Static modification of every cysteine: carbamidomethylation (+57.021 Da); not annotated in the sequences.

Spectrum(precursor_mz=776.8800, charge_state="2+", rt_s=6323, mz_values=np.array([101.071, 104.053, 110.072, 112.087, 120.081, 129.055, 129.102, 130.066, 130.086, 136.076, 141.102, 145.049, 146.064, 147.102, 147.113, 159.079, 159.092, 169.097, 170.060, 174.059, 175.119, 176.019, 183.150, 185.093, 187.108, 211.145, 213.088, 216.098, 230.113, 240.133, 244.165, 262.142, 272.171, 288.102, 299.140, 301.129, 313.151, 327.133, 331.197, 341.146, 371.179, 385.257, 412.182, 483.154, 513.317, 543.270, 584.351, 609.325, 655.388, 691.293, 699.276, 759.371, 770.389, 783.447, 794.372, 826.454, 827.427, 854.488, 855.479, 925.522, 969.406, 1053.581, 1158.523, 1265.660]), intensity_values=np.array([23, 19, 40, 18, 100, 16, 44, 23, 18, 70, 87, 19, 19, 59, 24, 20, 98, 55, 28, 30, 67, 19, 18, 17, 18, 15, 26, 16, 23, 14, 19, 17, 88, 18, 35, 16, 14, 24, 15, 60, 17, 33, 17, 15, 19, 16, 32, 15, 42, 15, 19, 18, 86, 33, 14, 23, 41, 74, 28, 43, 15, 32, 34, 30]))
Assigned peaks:
ion	m/z
y1	175.119
y2	272.171
y3	385.257
y4	513.317
y5	584.351
y6	655.388
y7	783.447
y8	854.488
y9	925.522
y10	1053.581
y12	1265.660
b1	174.059
b2	288.102
b6	699.276
b9	969.406
b4-NH3	483.154
a1	146.064
int. NPD	327.133
int. PDQ	341.146
int. PDQA	412.182
Imm-Q	101.071
Imm-M	104.053
Imm-R-NH3	112.087
Best candidate: (+42.01)-MNPDQAAQAAQLPR
Assignment confidence: high
Modified residues: acetylation on the N-terminus
Matched intensity: 37%
Backbone bonds with an ion: 12 of 13
Source protein: Uncharacterized protein (CHLRE_01g026600v5, A8HQ77)
Organism: Chlamydomonas reinhardtii
Order not fixed by the main ion series: P3-D4

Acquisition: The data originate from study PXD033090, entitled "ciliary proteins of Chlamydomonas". Sample origin: Chlamydomonas reinhardtii. Recorded for this sample: strain: 21gr (CC-1690, mt+); genotype: wild type; material: cilia. The proteins underwent trypsin digestion. Fragmentation was carried out by HCD, with Q Exactive HF as the instrument.